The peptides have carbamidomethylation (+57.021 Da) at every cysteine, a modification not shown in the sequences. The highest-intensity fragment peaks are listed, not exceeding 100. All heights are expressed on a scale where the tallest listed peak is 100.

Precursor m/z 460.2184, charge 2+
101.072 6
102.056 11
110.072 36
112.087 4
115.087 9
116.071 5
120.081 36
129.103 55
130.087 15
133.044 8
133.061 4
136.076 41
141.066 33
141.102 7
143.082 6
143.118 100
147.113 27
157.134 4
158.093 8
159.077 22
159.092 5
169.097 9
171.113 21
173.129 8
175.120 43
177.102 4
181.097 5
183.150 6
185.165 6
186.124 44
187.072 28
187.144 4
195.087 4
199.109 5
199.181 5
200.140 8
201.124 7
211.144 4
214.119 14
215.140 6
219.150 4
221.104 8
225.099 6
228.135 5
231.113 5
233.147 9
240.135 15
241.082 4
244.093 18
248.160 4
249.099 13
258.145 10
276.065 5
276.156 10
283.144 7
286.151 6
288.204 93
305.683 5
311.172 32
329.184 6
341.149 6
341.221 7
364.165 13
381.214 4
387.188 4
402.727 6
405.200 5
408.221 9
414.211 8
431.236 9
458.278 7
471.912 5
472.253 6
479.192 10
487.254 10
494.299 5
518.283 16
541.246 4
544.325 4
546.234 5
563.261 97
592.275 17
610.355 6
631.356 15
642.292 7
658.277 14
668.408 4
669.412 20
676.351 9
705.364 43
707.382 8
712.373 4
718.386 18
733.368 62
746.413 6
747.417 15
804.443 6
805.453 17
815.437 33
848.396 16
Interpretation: ADGLCDIR
Probability correct: 0.99
Alternatives: none
Elemental formula: C36H62N12O14S | Calculated mass: 918.4229 Da | Matched intensity: 28% | Backbone bonds with an ion: 6 of 7 | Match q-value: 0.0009
Identified fragments:
563.261 → y4
288.204 → y2
733.368 → y6
175.120 → y1
187.072 → b2
159.077 → a2
244.093 → b3
848.396 → y7
676.351 → y5
133.044 → immonium C(cam)
158.093 → y1-NH3
546.234 → y4-NH3
112.087 → immonium R-NH3

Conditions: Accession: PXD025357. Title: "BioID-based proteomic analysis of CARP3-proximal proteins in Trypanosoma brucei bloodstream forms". Sample source (organism): Trypanosoma brucei. The sample: material: cells; time: bloodstream form. Proteins were subjected to digestion with trypsin. The instrument in this experiment was Q Exactive. These are deconvoluted peaks, so an ion of higher charge, the precursor included, can appear at its 1+ m/z.